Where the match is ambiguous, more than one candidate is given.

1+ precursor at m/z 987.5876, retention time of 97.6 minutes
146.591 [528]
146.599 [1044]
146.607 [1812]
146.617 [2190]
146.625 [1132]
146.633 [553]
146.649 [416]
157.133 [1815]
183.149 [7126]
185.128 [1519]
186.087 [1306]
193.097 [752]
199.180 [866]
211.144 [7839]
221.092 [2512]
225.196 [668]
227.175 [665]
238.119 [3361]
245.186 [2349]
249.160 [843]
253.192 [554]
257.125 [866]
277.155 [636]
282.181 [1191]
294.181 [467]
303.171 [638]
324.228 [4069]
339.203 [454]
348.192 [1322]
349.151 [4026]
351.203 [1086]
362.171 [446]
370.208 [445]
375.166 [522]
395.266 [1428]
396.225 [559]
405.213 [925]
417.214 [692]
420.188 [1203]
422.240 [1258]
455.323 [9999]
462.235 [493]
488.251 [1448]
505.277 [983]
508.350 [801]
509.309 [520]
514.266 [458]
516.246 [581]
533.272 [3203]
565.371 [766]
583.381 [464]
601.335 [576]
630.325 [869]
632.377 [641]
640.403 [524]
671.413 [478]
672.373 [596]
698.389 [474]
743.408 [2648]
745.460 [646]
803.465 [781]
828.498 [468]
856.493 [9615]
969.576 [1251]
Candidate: ALYGQPLLL
Match confidence: high, 99%
Alternative assignments: none close
Precursor mass error: +0.3 ppm
Protein match: Ubiquitin carboxyl-terminal hydrolase 4 (USP4, Q13107)
Residues: 599-607
Measured neutral mass: 986.580 Da
What each peak is: 455.323 = y4 | 856.493 = b8 | 324.228 = internal PLL | 349.151 = internal YGQ | 533.272 = b5 | 743.408 = b7 | 245.186 = y2 | 157.133 = a2 | 185.128 = b2 | 348.192 = b3 | 969.576 = parent-18 | 505.277 = a5 | 405.213 = b4 | 630.325 = b6 | 803.465 = y7 | 227.175 = y2-18 | 516.246 = b5-17 | 396.225 = internal GQPL | 640.403 = y6 | 462.235 = internal LYGQ | 828.498 = a8 | 583.381 = y5 | 339.203 = internal QPL

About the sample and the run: Sample source (organism): Homo sapiens. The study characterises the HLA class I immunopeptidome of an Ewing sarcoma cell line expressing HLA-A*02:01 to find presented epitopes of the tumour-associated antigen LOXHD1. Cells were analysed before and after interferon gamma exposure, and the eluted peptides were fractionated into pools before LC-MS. Sample conditions: run type: fraction series; strain: SK-N-MC expressing HLA-A*02:01; material: cells; health: Ewing sarcoma; treatment: interferon gamma; dose: 100 IU/mL; time: 24 h; extract: HLA class I peptides (bb7.2 immunoprecipitation); fraction: 2. A protease was not used on the sample before the peptides were measured. Mass spectrometer: Orbitrap Fusion. Fragmentation method: HCD.